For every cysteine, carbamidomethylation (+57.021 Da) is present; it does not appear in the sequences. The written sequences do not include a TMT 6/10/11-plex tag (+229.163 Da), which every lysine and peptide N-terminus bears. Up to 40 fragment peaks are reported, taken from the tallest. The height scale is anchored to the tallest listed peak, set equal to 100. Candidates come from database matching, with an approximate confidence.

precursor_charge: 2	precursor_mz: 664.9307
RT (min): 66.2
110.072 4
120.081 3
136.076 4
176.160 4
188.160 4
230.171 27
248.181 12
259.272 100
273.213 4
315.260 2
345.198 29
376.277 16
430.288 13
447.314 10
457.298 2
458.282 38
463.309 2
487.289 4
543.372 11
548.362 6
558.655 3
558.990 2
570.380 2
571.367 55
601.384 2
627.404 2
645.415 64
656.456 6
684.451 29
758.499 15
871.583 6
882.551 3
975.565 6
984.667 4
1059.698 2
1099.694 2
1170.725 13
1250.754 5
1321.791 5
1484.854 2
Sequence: DLLLPTAK
Estimated confidence: almost certain
PTMs: only the fixed ones; Molecular formula: C56[13C]8H111N11[15N]2O16; Theoretical neutral mass: 1327.8481 Da; Error: -0.9 ppm; Matched intensity: 64%; Protein match: Protein AroA(G) (aroA, P39912); Position in protein: 302-309; Organism: Bacillus subtilis; Precursor neutral mass: 1327.847 Da; Residues the ladder does not order: none
Peak identities: 230.171 (intact tag), 345.198 (b1), 376.277 (y1), 430.288 (a2), 447.314 (y2), 458.282 (b2), 543.372 (a3), 548.362 (y3), 571.367 (b3), 627.404 (y4-H2O), 645.415 (y4), 656.456 (a4), 684.451 (b4), 758.499 (y5), 871.583 (y6), 882.551 (b6), 984.667 (y7)

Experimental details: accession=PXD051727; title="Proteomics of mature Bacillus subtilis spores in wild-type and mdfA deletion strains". The sample analysed here came from Bacillus subtilis PY79. The sample: strain: PY79; material: mature spores; extract: high pH reversed-phase peptide fraction; fraction: 6. Proteins were cut into peptides with trypsin. For these measurements the instrument was Orbitrap Fusion.